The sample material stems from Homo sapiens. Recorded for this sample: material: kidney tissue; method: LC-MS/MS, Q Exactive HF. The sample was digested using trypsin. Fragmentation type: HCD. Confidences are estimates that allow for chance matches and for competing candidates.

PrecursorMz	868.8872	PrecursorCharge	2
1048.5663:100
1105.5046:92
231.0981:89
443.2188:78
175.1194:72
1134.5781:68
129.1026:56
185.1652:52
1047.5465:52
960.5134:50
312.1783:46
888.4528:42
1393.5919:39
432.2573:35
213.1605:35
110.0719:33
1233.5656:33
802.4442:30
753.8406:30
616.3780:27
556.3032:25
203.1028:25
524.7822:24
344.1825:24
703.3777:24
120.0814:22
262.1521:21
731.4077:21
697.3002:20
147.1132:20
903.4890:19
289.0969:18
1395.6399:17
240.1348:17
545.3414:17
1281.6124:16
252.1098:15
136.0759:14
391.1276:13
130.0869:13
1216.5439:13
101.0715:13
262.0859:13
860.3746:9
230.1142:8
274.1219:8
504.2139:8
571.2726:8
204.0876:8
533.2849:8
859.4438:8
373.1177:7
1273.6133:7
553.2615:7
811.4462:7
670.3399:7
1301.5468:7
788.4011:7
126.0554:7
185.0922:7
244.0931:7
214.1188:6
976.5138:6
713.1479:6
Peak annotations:
ion	m/z
y1	175.1194
y2	312.1783
y3	443.2188
y4	556.3032
y5	703.3777
y7	888.4528
y9	1105.5046
y9(2+)	553.2615
y10	1233.5656
y11	1393.5919
y11(2+)	697.3002
y12(2+)	753.8406
b2	231.0981
b3	344.1825
b4	504.2139
y10-NH3	1216.5439
a2	203.1028
p-NH3(2+)	860.3746
internal-LC[Carbamidomethyl]	274.1219
internal-C[Carbamidomethyl]Q	289.0969
Imm-Q	101.0715
Imm-H	110.0719
Imm-F	120.0814
Leading candidate: TELC[Carbamidomethyl]QGC[Carbamidomethyl]GQFIMHR
Assignment confidence: 0.99
Other possibilities: none found
Modified residues: carbamidomethylation on C4 and carbamidomethylation on C7; Calculated mass: 1735.7593 Da; Error: +0.3 ppm; Intensity explained: 47%; Backbone bonds with an ion: 10 of 13; Protein match: XIAP-associated factor 1 (XAF1, Q6GPH4); Location: 109-122
Looks chimeric with: LVENM[Oxidation]SSGTADALGLSR [z=2] - b2 213.1605, y2 262.1521, y4 432.2573, y5 545.3414, y6 616.3780, y7 731.4077, y8 802.4442, y9 903.4890, y10 960.5134, y11 1047.5465, y12 1134.5781, y13 1281.6124